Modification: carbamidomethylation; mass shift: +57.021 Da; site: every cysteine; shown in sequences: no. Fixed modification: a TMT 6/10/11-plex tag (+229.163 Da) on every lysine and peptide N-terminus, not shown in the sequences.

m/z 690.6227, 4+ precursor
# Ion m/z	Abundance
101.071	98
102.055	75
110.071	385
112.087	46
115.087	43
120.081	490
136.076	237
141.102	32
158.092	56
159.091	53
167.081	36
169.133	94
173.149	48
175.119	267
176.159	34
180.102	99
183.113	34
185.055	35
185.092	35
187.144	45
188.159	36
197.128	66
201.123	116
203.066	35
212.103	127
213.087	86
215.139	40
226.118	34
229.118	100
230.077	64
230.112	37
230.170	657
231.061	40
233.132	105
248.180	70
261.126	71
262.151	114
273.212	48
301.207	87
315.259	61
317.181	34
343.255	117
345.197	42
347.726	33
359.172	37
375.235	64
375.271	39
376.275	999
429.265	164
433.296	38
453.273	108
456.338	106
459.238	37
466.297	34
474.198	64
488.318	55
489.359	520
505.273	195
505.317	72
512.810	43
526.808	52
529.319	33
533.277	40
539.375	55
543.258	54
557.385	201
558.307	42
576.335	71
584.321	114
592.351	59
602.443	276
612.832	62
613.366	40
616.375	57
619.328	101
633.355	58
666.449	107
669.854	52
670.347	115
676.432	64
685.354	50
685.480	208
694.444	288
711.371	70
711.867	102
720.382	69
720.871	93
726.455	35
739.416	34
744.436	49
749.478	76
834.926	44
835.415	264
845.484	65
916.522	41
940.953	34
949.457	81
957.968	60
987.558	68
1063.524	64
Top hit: IITHPNFN(deam)GN(deam)TLDNDIM(ox)LIK (confidence 0.80) / IITHPNFN(deam)GNTLDN(deam)DIM(ox)LIK (confidence 0.15)
Protein match: Trypsin (P00761); Residues: 78-97; Protein's organism: Sus scrofa; Observed mass: 2758.462 Da
Assignments for the leading candidate: imm(H) = 110.07 | imm(F) = 120.08 | int IT-CO = 187.14 | int IT-H2O = 197.13 | int LD-CO = 201.12 | int PN = 212.10 | int IT = 215.14 | int LD = 229.12 | int DN = 230.08 | cleaved tag = 230.17 | int IM(ox)-CO = 233.13 | int IM(ox) = 261.13 | a1+ = 315.26 | b1+ = 343.26 | b4++ = 347.73 | int PNF = 359.17 | y1+ = 376.28 | b6++ = 453.27 | b2+ = 456.34 | int PNFN(deam) = 474.20 | y2+ = 489.36 | b7++ = 526.81 | b3-H2O+ = 539.38 | b3+ = 557.39 | b8++ = 584.32 | y3+ = 602.44 | b9++ = 612.83 | a4+ = 666.45 | b10++ = 670.35 | b4-H2O+ = 676.43 | y4-CH4SO+ = 685.48 | b4+ = 694.44 | b11-H2O++ = 711.87 | b11++ = 720.87 | y4+ = 749.48 | b13++ = 834.93 | b15-NH3++ = 940.95 | b15++ = 949.46

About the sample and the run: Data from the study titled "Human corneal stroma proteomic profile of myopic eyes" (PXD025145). In terms of species, the sample is from Homo sapiens. Cross-sectional case-control study comparing the corneal stroma proteome of eyes with low versus high myopia, using lenticules removed during small incision lenticule extraction surgery. Nine eyes per group were pooled into three mixtures per group, labelled with TMT and analysed together in one multiplex split into fractions; key proteins were validated by PRM. Sample details: run type: fraction series; material: corneal stroma tissue (surgical lenticule); clinical group: myopia; tmt channels: low myopia (3 pools) and high myopia (3 pools); fraction: fraction 8. Cleaved with trypsin. Fragmentation was carried out by HCD, with Q Exactive as the instrument.